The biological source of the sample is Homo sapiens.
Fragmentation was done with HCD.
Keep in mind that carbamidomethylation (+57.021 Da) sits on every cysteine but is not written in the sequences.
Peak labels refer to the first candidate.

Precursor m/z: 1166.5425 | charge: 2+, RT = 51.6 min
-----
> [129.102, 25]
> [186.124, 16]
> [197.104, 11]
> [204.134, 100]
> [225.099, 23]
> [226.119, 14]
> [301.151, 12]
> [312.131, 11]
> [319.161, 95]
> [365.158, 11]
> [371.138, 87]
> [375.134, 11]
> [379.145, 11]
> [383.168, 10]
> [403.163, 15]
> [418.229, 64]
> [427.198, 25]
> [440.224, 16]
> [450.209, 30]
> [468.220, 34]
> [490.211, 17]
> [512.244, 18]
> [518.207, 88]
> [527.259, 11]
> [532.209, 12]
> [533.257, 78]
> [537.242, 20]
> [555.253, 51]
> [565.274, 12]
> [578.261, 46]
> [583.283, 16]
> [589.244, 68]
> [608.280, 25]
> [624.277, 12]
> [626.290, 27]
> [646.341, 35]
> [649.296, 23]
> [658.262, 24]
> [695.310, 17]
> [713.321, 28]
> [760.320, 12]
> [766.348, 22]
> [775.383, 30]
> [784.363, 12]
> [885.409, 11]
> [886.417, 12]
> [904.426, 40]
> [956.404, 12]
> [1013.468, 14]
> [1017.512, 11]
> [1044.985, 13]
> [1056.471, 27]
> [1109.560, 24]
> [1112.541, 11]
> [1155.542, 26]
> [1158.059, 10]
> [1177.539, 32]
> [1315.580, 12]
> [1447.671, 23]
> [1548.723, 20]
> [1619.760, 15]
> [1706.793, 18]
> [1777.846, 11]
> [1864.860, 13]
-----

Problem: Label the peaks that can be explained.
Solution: 204.134 is y2, 319.161 is y3, 533.257 is y5, 418.229 is y4, 555.253 is b5, 904.426 is y8, 646.341 is y6, 468.220 is b4, 1177.539 is y10, 775.383 is y7, 450.209 is b4-H2O, 713.321 is b7, 1056.471 is b11, 626.290 is b6, 1155.542 is b12, 129.102 is y1-H2O, 608.280 is b6-H2O, 225.099 is int(SH), 1447.671 is y13, 766.348 is b8-H2O, 537.242 is b5-H2O, 1548.723 is y14, 1706.793 is y16, 695.310 is b7-H2O, 186.124 is y2-H2O, 440.224 is a4, 403.163 is int(CIE), 1619.760 is y15, 226.119 is b2-H2O, 1044.985 is y20++, 1864.860 is y18, 301.151 is y3-H2O, 1315.580 is b13, 886.417 is y8-H2O, 784.363 is b8, 532.209 is int(CIEE), 197.104 is int(SH-CO), 527.259 is a5, 885.409 is b9, 1017.512 is y9, 312.131 is int(SHS), 383.168 is int(SHSA)

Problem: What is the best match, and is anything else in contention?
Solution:
* (carb)-SISHSASATGNVCIEEIDVDGK: 0.99

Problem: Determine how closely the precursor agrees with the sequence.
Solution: The calculated m/z is 1166.5397, so the error is +2.4 ppm.